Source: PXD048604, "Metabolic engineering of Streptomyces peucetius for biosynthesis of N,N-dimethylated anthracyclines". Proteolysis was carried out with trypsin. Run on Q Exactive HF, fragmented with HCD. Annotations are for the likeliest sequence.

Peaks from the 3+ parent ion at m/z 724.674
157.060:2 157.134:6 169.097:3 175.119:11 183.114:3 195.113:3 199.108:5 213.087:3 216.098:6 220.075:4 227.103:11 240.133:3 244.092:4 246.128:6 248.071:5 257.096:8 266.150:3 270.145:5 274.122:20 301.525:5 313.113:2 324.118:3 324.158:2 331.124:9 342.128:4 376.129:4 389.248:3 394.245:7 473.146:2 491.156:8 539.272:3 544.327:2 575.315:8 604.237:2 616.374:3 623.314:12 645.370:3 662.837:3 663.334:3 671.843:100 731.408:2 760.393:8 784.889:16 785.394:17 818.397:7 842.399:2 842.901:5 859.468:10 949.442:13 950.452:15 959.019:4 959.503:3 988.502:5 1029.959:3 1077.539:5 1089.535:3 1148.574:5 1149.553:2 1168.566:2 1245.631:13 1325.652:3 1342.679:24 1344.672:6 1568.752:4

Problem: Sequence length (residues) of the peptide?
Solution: Residue count: 19.

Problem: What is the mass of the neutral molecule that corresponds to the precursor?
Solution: By the relation M = (m/z − 1.00728) × 3, M is 2171.000 Da.

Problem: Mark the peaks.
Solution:
y(1) +R: 175.119
y(3) +TI: 389.248
y(5) +GE: 575.315
y(7) +NE: 818.397
y(8) +M: 949.442
y(9) +K: 1077.539
y(9)^2+: 539.272
y(10) +A: 1148.574
y(11) +P: 1245.631
y(11)^2+: 623.314
y(12) +P: 1342.679
y(12)^2+: 671.843
y(14) +PE: 1568.752
y(14)^2+: 784.889
y(15)^2+ +D: 842.399
y(18)^2+ +C(cam)SQ: 1029.959
b(2) +IC(cam): 274.122
b(5) +SQD: 604.237
y(12)-NH3: 1325.652
y(12)-H2O^2+: 662.837
y(12)-NH3^2+: 663.334
a(2): 246.128
int(PA): 169.097
int(PP): 195.113
int(PE-CO): 199.108
int(DP): 213.087
int(SQ): 216.098
int(C(cam)S-CO): 220.075
int(PE): 227.103
int(QD): 244.092
int(C(cam)S): 248.071
int(PPA): 266.150
int(SQD-H2O): 313.113
int(DPE-H2O): 324.118
int(PEP): 324.158
int(SQD): 331.124
int(DPE): 342.128
int(C(cam)SQ): 376.129
int(PPAK): 394.245
int(C(cam)SQD): 491.156
y(14)^2+ 13C: 785.394
y(8) 13C: 950.452

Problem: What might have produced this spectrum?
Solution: IC(cam)SQDPEPPAKMNEGETIR (prob. 99%)

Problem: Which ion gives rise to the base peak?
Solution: Identity of m/z 671.843: y(12)^2+ - the last 12 residues (PPAKMNEGETIR), charge 2+.

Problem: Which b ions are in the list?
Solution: b2 and b5.

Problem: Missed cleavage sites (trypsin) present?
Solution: Missed cleavages: 1; C-terminal to K11.